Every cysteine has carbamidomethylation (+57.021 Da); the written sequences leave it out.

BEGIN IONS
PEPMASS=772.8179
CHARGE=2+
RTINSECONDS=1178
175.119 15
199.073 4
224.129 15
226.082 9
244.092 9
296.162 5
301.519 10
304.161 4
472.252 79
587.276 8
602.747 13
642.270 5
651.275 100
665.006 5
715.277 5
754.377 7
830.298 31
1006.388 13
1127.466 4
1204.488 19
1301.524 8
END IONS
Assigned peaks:
y1+ +R 175.119
y2+ +E 304.161
y4+ +PA 472.252
y5+ +D 587.276
y9+ 1006.388
y11+ +PT 1204.488
y11++ 602.747
y12++ +P 651.275
b2+ +EN 244.092
y12-H2O++ 642.270
b2-H2O+ 226.082
internal-PPT 296.162
What it could be:
#1 ENPPTGSCDDPAER (99%)
PTMs: only the fixed ones | Formula: C60H93N19O27S | Calculated mass: 1543.6209 Da | Precursor mass error: +0.2 ppm | Explained intensity: 76% | Cleavages seen: 7 of 13 | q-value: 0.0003 | Measured neutral mass: 1543.621 Da

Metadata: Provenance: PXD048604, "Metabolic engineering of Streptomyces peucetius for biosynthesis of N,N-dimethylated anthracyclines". Sample organism: Streptomyces peucetius subsp. caesius. Cleavage enzyme: trypsin. MS/MS on Q Exactive HF, fragmentation by HCD.